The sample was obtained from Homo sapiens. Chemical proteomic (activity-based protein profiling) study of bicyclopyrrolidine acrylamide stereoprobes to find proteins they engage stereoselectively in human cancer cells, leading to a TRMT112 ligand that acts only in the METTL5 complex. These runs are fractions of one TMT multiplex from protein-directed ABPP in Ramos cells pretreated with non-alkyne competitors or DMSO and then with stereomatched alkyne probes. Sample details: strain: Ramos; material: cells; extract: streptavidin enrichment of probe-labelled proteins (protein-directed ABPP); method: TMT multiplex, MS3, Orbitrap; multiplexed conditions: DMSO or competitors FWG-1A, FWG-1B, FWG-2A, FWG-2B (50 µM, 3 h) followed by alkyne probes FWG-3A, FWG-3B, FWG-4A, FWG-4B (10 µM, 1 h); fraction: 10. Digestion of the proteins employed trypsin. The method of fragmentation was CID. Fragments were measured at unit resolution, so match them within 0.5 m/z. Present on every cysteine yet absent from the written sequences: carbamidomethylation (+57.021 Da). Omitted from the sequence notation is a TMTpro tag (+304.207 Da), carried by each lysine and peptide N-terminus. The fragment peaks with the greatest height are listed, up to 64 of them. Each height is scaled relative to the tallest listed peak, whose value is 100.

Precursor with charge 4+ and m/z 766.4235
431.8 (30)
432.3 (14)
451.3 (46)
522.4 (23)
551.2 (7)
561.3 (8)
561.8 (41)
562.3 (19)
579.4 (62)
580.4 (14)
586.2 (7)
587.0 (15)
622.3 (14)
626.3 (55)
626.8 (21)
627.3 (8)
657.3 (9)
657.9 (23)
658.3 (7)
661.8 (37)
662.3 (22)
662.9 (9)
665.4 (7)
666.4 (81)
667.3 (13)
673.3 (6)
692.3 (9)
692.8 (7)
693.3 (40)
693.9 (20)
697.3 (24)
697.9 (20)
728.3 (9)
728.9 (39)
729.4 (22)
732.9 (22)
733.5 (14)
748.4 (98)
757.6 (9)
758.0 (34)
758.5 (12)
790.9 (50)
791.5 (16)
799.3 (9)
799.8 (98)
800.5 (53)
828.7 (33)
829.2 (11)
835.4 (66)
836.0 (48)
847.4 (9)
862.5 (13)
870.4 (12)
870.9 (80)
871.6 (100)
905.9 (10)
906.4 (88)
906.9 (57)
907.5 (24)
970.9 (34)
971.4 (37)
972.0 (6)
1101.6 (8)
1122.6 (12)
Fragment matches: 451.3 y1; 522.4 y2; 579.4 y3; 666.4 y4; 862.5 y6; 431.8 y6++; 1122.6 y8; 732.9 y12++; 1101.6 b10; 693.3 b14++; 728.9 b15++; 799.8 b17++; 835.4 b18++; 870.9 b19++; 906.4 b20++; 971.4 b21++; 561.3 y3-H2O; 790.9 b17-H2O++; 562.3 y3-NH3 or y8++; 580.4 y3 13C; 667.3 y4 13C
Leading candidate: EAAAAAAAAVAAAAAAAAAAEPYPVSGAK (90%)
Mods: only the fixed ones | Molecular formula: C123[13C]14H222N32[15N]4O42 | Calculated mass: 3061.6693 Da | Precursor error: -1.5 ppm | Cleavages seen: 13 of 28 | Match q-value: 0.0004 | From protein: RNA demethylase ALKBH5 (ALKBH5, Q6P6C2) | Protein positions: 29-57